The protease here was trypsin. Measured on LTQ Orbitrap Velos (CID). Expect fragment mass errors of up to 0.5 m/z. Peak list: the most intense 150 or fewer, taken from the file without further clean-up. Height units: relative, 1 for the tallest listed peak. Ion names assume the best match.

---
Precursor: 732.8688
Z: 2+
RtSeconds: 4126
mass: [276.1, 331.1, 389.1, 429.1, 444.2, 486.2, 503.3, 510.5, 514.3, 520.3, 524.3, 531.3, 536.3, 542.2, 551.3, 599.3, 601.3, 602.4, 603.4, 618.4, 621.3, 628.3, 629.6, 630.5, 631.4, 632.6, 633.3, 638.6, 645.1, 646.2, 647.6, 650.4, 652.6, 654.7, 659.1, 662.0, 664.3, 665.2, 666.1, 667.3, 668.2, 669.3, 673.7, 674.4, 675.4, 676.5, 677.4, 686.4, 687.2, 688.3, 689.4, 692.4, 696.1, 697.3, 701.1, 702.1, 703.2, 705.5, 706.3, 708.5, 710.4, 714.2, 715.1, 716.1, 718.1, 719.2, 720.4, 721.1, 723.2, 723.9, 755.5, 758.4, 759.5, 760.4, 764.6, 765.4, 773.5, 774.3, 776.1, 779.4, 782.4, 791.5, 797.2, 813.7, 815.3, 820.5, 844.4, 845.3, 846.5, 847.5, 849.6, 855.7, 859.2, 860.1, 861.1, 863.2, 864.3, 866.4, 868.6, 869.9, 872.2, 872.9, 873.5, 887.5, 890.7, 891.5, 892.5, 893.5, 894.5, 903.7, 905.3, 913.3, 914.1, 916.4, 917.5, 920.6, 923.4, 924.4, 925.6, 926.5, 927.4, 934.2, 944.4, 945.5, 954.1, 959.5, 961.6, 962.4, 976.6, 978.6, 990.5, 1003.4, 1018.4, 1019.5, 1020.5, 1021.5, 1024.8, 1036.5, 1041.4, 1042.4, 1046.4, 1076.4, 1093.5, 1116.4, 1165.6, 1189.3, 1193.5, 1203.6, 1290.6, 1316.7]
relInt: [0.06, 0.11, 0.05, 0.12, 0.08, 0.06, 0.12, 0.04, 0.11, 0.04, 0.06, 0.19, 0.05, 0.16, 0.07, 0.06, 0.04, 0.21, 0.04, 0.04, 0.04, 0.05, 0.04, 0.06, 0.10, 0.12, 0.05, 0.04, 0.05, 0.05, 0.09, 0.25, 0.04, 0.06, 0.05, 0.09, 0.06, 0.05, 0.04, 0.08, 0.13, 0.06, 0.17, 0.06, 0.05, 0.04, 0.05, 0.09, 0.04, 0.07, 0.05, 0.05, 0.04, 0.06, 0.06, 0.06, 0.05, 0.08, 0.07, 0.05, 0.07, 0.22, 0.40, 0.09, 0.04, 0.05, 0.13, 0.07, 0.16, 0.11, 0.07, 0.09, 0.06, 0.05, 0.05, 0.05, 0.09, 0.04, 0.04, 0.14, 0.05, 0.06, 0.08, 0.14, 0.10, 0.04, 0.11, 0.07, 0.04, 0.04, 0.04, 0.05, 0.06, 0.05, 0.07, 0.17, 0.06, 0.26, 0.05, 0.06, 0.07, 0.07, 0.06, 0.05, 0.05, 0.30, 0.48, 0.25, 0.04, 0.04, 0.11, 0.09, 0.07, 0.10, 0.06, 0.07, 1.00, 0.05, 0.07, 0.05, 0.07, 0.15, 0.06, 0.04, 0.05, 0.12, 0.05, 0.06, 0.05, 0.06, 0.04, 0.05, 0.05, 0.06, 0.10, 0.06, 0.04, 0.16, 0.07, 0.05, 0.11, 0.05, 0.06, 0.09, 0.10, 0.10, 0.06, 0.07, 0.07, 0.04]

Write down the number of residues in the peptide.
Residue count: 13.

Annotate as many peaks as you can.
276.1 y2, 389.1 y3, 429.1 b4, 486.2 y4-NH3, 503.3 y4, 514.3 a5, 524.3 b5-H2O, 542.2 b5, 599.3 b6, 633.3 y5-NH3, 650.4 y5, 686.4 b7, 687.2 b7 isotope, 723.9 precursor-H2O^2, 779.4 y6, 815.3 b8, 866.4 y7, 923.4 y8, 924.4 y8 isotope, 944.4 b9-H2O, 945.5 b9-H2O isotope, 962.4 b9, 1019.5 y9-NH3, 1036.5 y9, 1076.4 b10, 1165.6 y10, 1290.6 b12

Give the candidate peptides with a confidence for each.
GLEEIGSEFNLTR (prob. 99%)

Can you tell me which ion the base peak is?
The signal at m/z 923.4 is annotated y8: the last 8 residues (GSEFNLTR), charge 1+.

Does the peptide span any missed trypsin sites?
Count: 0.